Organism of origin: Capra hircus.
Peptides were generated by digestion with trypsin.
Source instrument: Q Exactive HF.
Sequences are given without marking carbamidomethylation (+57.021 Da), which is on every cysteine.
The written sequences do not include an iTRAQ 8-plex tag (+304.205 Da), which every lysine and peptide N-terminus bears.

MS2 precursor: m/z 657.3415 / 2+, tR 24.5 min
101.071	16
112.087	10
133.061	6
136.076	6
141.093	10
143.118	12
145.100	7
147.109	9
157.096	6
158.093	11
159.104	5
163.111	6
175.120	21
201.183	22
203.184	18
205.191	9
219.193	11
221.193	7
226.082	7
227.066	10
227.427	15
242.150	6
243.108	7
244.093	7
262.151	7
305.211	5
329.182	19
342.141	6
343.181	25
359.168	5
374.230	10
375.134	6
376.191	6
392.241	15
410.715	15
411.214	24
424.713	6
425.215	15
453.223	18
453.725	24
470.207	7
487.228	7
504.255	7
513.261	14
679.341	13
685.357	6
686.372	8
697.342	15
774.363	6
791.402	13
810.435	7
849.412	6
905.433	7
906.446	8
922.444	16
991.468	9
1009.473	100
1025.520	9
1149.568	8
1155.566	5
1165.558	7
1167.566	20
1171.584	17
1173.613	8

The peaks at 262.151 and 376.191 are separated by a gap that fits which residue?
The distance between the peaks is 114.040, which fits the residue mass of asparagine (N), 114.043.

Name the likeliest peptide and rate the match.
SMSSLQNSR
Assignment confidence: 99%

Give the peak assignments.
Q immonium 101.071, R-NH3 immonium 112.087, y1-NH3+ 158.093, y1+ 175.120, y2+ 262.151, intact tag 305.211, y3-NH3+ 359.168, y3+ 376.191, b1+ 392.241, y4-NH3+ 487.228, y4+ 504.255, b4-H2O+ 679.341, b4+ 697.342, y7+ 791.402, b5+ 810.435, y8+ 922.444

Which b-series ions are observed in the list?
b1, b4 and b5.

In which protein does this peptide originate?
Golgin B1 (GOLGB1, A0A452GBN0), residues 2734 to 2742; number of other genes with the same peptide: 2.

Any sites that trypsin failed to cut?
No missed sites.